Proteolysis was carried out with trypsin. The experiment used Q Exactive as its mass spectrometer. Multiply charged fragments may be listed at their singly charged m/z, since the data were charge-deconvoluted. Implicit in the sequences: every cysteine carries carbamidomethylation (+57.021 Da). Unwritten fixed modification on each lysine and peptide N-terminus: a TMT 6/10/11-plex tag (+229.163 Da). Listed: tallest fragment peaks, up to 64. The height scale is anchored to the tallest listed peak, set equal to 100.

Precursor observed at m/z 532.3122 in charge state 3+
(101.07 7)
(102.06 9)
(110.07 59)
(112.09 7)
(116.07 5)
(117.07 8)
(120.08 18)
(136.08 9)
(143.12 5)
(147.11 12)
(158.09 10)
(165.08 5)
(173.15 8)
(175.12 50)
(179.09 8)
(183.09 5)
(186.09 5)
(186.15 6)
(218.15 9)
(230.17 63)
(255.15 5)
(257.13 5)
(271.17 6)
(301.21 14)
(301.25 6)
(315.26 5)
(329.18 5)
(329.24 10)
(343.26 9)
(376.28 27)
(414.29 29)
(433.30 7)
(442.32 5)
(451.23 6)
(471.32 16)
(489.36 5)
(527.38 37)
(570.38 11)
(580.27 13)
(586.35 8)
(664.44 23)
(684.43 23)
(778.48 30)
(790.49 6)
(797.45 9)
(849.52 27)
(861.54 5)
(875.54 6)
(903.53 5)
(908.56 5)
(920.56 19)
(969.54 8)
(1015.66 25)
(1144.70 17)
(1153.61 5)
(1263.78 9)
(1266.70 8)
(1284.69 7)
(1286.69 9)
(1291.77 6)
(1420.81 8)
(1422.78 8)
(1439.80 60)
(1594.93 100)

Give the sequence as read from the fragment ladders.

The uncharged mass of the precursor at m/z 532.3122 (3+) is 1593.915 Da.

y ladder (C-terminus first), start = water + proton (19.018):
y1 175.12: +156.10 = R
y3 451.23: +276.11 = a gap that could be E + F
y4 580.27: +129.04 = E
y 1153.61: +573.34 = an unresolved gap
y 1266.70: +113.09 = L/I
Step from the last y ion to MH+: 328.22 = V with the terminal +229.16

b series (read from the N-terminus; start 1.007, a proton):
b1 329.24: +328.23 = V with the terminal +229.16
b2 442.32: +113.08 = L/I
b 1015.66: +573.34 = an unresolved gap
b 1144.70: +129.04 = E
b 1291.77: +147.07 = F
b 1420.81: +129.04 = E
How far from the last b ion to MH+ minus water? 156.10 = R

What the steps support is VL[573.34 Da]EFER; they leave the rest open. L = Leu or Ile.

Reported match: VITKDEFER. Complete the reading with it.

573.34 = TK(tmt)D (calculated 573.333)
Its calculated mass is 1593.913 Da, and the precursor gives 1593.915.

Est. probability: 99%
Interpreted peaks:
- imm E, 102.06
- imm R-NH3, 112.09
- imm F, 120.08
- y1-NH3, 158.09
- y1, 175.12
- cleaved tag, 230.17
- a1, 301.25
- b1, 329.24
- b2, 442.32
- y3, 451.23
- y4, 580.27
- b5, 1015.66
- b6, 1144.70
- y7, 1153.61
- a7, 1263.78
- y8, 1266.70
- b7, 1291.77
- b8, 1420.81
- precursor, 1594.93